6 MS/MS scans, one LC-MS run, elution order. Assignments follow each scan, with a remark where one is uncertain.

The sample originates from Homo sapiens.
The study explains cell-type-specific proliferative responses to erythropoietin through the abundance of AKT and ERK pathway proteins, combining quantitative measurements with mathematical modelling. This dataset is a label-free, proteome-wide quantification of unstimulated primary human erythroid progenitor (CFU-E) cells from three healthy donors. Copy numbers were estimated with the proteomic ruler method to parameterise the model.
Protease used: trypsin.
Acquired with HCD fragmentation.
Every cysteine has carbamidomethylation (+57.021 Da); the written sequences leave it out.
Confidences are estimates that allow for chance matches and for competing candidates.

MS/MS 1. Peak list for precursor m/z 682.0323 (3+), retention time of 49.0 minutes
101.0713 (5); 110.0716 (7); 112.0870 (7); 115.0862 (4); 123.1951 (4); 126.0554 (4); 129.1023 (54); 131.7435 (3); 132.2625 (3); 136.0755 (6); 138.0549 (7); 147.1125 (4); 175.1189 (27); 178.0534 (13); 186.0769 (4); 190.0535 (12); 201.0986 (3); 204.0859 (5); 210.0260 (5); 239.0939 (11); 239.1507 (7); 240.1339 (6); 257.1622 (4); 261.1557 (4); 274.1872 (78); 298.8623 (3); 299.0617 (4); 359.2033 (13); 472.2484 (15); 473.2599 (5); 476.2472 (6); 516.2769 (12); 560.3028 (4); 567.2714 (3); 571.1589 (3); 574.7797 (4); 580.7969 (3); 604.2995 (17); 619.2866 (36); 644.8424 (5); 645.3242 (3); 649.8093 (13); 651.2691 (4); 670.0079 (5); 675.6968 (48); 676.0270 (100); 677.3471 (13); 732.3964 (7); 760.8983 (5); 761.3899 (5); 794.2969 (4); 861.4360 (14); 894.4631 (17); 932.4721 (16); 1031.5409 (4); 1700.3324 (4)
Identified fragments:
- 175.1189: y1+
- 476.2472: y4+
- 604.2995: y5+
- 732.3964: y6+
- 861.4360: y7+
- 932.4721: y8+
- 1031.5409: y9+
- 516.2769: y9++
- 580.7969: y10++
- 644.8424: y11++
- 257.1622: b2+
- 239.1507: b2-H2O+
- 240.1339: b2-NH3+
- 101.0713: a1+
- 675.6968: p-H2O+++
- 676.0270: p-NH3+++
- 112.0870: immonium R-NH3
Peptide call: QKEQQLKEVAEKQEATR at M+1 0.60; else QKEQ[Deamidated]QLKEVAEKQEATR 0.15; else QKEQQ[Deamidated]LKEVAEKQEATR 0.15
Taxon: Homo sapiens | Observed mass: 2043.075 Da (M+1 peak)

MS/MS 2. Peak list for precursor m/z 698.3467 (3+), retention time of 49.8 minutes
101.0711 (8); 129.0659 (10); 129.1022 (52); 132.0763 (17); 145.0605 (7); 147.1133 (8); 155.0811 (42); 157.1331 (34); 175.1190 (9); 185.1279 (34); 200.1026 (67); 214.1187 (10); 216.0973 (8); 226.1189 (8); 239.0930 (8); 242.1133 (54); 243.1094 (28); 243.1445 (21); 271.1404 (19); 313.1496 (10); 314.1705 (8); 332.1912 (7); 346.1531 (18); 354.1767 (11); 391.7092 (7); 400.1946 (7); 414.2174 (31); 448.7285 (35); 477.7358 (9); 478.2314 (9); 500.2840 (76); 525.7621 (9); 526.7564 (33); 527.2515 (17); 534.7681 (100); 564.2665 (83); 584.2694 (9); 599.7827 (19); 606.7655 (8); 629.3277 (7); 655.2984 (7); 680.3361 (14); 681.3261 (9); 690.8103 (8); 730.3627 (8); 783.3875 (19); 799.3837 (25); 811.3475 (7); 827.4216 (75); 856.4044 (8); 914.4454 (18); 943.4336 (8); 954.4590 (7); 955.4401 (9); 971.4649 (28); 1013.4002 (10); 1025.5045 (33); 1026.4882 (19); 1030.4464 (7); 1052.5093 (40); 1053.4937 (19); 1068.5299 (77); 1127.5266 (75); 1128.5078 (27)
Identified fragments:
- 147.1133: y1+
- 332.1912: y3+
- 500.2840: y5+
- 629.3277: y6+
- 730.3627: y7+
- 827.4216: y8+
- 414.2174: y8++
- 914.4454: y9+
- 971.4649: y10+
- 1068.5299: y11+
- 534.7681: y11++
- 243.1094: b2+
- 391.7092: b7++
- 954.4590: b9+
- 477.7358: b9++
- 1025.5045: b10+
- 129.1022: y1-H2O+
- 448.7285: y9-H2O++
- 525.7621: y11-H2O++
- 354.1767: b3-NH3+
- 226.1189: b4-NH3++
- 242.1133: int. PGS
- 313.1496: int. PSQ
- 584.2694: int. PSQVN[Deamidated]G
- 101.0711: immonium Q
Peptide call: NQKPSQVN[Deamidated]GAPGSPTEPAGQK 0.65; else NQKPSQ[Deamidated]VNGAPGSPTEPAGQK 0.25
Localization is not certain.
Taxon: Homo sapiens | Observed mass: 2092.018 Da

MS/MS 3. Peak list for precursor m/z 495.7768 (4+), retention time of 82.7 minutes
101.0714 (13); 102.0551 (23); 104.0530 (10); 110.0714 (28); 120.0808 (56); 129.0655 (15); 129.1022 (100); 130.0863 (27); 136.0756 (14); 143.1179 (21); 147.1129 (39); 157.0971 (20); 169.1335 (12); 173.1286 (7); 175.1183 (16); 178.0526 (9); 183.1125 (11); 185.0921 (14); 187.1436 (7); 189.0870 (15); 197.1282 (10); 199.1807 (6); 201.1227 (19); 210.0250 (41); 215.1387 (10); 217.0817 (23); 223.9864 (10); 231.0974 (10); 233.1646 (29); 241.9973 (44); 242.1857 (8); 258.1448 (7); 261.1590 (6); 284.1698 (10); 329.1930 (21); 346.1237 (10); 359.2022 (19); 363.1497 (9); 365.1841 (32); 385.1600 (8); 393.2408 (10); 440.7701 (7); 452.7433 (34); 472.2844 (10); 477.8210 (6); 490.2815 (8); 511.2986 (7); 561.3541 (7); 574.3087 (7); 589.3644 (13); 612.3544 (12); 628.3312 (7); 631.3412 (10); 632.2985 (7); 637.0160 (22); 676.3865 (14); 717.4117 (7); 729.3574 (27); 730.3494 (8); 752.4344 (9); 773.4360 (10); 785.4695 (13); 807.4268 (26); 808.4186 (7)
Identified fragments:
- 147.1129: y1+
- 284.1698: y2+
- 511.2986: y4+
- 752.4344: y6+
- 440.7701: y7++
- 612.3544: y10++
- 637.0160: y16+++
- 129.0655: b2+
- 628.3312: b6+
- 129.1022: y1-H2O+
- 130.0863: y1-NH3+
- 101.0714: a2+
- 102.0551: immonium E
- 110.0714: immonium H
Peptide call: AGLKEEETELKQLNLHK 0.99
Mods: none | Taxon: Homo sapiens | Observed mass: 1979.078 Da | Order not shown by the fragments: L3-E6, T8-L10, Q12-L13, N14-L15

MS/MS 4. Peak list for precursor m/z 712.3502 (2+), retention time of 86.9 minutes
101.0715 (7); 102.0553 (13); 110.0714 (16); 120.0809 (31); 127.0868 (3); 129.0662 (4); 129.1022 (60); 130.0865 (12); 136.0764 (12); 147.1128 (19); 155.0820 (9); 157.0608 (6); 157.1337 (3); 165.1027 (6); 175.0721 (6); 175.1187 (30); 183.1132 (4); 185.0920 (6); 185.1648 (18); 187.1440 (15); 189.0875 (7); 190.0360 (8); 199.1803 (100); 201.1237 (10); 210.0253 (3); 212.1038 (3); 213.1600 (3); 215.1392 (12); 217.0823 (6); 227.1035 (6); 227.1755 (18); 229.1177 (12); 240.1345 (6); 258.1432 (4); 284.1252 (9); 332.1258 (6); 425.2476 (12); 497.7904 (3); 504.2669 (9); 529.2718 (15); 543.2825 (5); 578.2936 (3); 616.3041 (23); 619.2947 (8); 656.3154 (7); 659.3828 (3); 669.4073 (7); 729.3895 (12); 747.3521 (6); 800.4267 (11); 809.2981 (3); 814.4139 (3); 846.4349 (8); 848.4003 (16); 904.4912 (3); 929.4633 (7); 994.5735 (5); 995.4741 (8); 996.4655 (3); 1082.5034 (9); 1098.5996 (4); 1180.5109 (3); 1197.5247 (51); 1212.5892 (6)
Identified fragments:
- 147.1128: y1+
- 504.2669: y4+
- 619.2947: y5+
- 747.3521: y6+
- 848.4003: y7+
- 995.4741: y8+
- 1082.5034: y9+
- 1197.5247: y10+
- 227.1755: b2+
- 129.1022: y1-H2O+
- 130.0865: y1-NH3+
- 258.1432: y2-H2O+
- 1180.5109: y10-NH3+
- 199.1803: a2+
- 101.0715: immonium Q
- 102.0553: immonium E
- 120.0809: immonium F
Peptide call: IIN[Deamidated]SFTQDDIEK 0.99
Mods: deamidation on N3 | Taxon: Homo sapiens | Observed mass: 1422.686 Da | Order not shown by the fragments: D9-E11

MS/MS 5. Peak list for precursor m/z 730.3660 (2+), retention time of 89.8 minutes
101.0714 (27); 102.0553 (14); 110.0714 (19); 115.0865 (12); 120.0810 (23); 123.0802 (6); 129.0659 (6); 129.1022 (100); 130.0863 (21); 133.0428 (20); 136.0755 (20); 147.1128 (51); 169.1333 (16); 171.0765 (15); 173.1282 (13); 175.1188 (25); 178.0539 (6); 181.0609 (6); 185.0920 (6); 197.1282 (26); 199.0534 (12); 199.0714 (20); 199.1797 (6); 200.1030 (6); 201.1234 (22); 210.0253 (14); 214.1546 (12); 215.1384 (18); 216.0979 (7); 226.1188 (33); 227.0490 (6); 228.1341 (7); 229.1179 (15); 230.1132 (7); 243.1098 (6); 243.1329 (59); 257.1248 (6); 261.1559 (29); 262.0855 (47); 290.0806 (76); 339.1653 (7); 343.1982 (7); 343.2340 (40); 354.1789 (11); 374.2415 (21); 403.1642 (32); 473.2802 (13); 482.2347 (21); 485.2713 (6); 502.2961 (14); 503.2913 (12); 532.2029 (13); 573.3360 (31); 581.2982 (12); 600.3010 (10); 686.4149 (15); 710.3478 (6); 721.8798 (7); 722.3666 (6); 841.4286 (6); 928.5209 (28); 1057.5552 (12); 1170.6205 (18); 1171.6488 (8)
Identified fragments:
- 147.1128: y1+
- 261.1559: y2+
- 374.2415: y3+
- 502.2961: y4+
- 573.3360: y5+
- 686.4149: y6+
- 928.5209: y8+
- 1057.5552: y9+
- 290.0806: b2+
- 403.1642: b3+
- 532.2029: b4+
- 129.1022: y1-H2O+
- 130.0863: y1-NH3+
- 485.2713: y4-NH3+
- 133.0428: a1+
- 262.0855: a2+
- 101.0714: immonium Q
- 102.0553: immonium E
Peptide call: CELENQIAQLNK 0.99
Mods: only the fixed ones | Taxon: Homo sapiens | Observed mass: 1458.717 Da | Order not shown by the fragments: C1-E2, N5-Q6

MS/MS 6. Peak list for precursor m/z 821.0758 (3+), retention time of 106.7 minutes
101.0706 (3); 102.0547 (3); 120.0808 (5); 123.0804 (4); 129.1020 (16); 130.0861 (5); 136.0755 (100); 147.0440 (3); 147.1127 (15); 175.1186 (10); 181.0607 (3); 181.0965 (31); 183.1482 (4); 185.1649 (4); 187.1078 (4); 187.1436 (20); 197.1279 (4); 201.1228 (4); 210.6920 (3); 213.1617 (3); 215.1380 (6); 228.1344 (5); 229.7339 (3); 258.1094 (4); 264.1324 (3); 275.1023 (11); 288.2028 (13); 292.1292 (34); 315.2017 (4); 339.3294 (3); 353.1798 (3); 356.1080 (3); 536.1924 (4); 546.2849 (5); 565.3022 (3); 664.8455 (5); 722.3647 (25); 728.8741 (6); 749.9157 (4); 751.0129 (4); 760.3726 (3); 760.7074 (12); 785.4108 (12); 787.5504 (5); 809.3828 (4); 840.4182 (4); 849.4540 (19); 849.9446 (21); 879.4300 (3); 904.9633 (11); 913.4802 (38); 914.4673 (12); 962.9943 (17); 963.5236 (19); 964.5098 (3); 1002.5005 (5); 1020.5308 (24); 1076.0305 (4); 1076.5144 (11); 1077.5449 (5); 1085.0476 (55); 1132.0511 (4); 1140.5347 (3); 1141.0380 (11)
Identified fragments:
- 175.1186: y1+
- 288.2028: y2+
- 546.2849: y4+
- 565.3022: y9++
- 664.8455: y11++
- 728.8741: y12++
- 785.4108: y13++
- 849.4540: y14++
- 913.4802: y15++
- 1020.5308: y17++
- 1085.0476: y18++
- 292.1292: b2+
- 536.1924: b4+
- 904.9633: y15-NH3++
- 1076.0305: y18-H2O++
- 1076.5144: y18-NH3++
- 275.1023: b2-NH3+
- 264.1324: a2+
- 228.1344: int. VQ
- 258.1094: int. QE
- 101.0706: immonium Q
- 102.0547: immonium E
- 136.0755: immonium Y
Peptide call: YQEDVQQLQQALAQRDEELR at M+1 0.90
Mods: none | Taxon: Homo sapiens | Observed mass: 2460.206 Da (M+1 peak) | Order not shown by the fragments: Y1-Q2, Q10-A11, L12-D16